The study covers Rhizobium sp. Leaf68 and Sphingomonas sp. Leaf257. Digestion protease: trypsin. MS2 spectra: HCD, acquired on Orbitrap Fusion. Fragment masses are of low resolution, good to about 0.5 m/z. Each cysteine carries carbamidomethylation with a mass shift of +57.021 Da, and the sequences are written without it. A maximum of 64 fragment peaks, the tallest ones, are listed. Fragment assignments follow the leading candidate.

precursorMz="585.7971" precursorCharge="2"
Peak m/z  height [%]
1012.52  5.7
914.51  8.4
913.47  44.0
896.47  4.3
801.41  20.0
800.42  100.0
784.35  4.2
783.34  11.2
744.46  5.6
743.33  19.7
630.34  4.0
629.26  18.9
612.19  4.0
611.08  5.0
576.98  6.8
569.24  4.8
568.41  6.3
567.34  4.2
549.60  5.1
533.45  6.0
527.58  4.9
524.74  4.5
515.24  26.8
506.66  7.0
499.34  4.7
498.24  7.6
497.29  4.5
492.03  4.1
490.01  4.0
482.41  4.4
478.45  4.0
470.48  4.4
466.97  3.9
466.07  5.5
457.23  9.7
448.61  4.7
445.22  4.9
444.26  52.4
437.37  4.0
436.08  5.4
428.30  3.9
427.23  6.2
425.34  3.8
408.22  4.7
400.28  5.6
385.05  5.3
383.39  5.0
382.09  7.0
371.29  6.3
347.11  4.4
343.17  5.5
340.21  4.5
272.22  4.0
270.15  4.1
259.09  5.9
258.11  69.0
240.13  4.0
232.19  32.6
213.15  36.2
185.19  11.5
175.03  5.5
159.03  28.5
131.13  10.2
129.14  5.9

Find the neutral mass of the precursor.
1169.580 Da = 2 × (m/z − 1.00728).

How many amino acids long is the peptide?
Residues: 12.

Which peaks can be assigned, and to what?
a2 at 131.13, b2 at 159.03, y1 at 175.03, y2 at 232.19, b3-H2O at 240.13, b3 at 258.11, a4 at 343.17, y3 at 347.11, b4 at 371.29, a5 at 400.28, y4-NH3 at 427.23, b5 at 428.30, y4 at 444.26, y4 13C at 445.22, y9²⁺ at 457.23, y5-H2O at 497.29, y5 at 515.24, y6 at 629.26, y6 13C at 630.34, y7 at 743.33, y7 13C at 744.46, y8-NH3 at 783.34, y8-NH3 13C at 784.35, y8 at 800.42, y8 13C at 801.41, y9-NH3 at 896.47, y9 at 913.47, y9 13C at 914.51, y10 at 1012.52

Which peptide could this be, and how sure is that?
SAVLGNNAPDGR - confident, 99%